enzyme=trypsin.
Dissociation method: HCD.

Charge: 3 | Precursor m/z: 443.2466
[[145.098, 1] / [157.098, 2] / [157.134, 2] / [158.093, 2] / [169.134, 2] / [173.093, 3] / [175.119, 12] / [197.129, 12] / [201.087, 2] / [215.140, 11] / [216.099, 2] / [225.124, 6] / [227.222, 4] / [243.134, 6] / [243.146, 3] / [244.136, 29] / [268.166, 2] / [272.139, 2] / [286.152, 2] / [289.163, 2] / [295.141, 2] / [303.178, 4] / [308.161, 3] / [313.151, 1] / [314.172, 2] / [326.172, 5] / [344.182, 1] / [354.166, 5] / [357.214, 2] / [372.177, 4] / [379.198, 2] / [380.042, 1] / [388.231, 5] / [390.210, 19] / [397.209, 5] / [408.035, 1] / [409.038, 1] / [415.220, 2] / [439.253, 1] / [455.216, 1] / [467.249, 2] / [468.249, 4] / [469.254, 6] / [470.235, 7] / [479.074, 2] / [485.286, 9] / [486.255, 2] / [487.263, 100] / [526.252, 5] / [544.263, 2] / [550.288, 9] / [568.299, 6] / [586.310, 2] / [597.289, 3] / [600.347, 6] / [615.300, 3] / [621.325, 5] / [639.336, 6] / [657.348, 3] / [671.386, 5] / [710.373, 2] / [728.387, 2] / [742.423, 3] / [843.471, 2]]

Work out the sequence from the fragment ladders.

For the precursor at m/z 443.2466 in charge state 3+, the neutral mass is 1326.718 Da.

Take water plus a proton (19.018) as the start and read the y series from the C-terminus:
y1 175.119: +156.101 = R
y2 303.178: +128.059 = Q
y3 390.210: +87.032 = S
y4 487.263: +97.053 = P
y5 600.347: +113.084 = L/I
y6 671.386: +71.039 = A
y7 742.423: +71.037 = A
y8 843.471: +101.048 = T
From the last y ion to the whole peptide (MH+): 484.25 = an open gap

b ions: N-terminus first, starting mass one proton (1.007):
b2 243.134: +242.127 = a gap, perhaps E + L/I, or K + N
b3 372.177: +129.043 = E
b5 586.310: +214.133 = a gap, perhaps L/I + T
b6 657.348: +71.038 = A
b7 728.387: +71.039 = A

b 372.177 plus y 843.471 differs from the neutral mass plus two protons by 113.08 = L/I

Together the steps give <gap 242.127>ELTAALPSQR, with each open stretch written as its mass. L stands for leucine or isoleucine, which have the same mass.

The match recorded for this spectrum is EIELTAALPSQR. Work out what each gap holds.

The gap of 242.127 is EI, calculated 242.127.
Peptide mass: 1326.714 Da (calculated).

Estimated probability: 99%
Identified fragments: 145.098: internal TA-CO; 158.093: y1-NH3; 173.093: internal TA; 175.119: y1; 215.140: a2; 216.099: internal SQ; 225.124: b2-H2O; 243.134: b2; 244.136: y4^2; 286.152: y2-NH3; 295.141: internal PSQ-H2O; 303.178: y2; 313.151: internal PSQ; 344.182: a3; 354.166: b3-H2O; 357.214: internal LTAA; 372.177: b3; 390.210: y3; 415.220: internal ELTA; 467.249: b4-H2O; 469.254: y4-H2O; 470.235: y4-NH3; 487.263: y4; 568.299: b5-H2O; 586.310: b5; 600.347: y5; 639.336: b6-H2O; 657.348: b6; 671.386: y6; 710.373: b7-H2O; 728.387: b7; 742.423: y7; 843.471: y8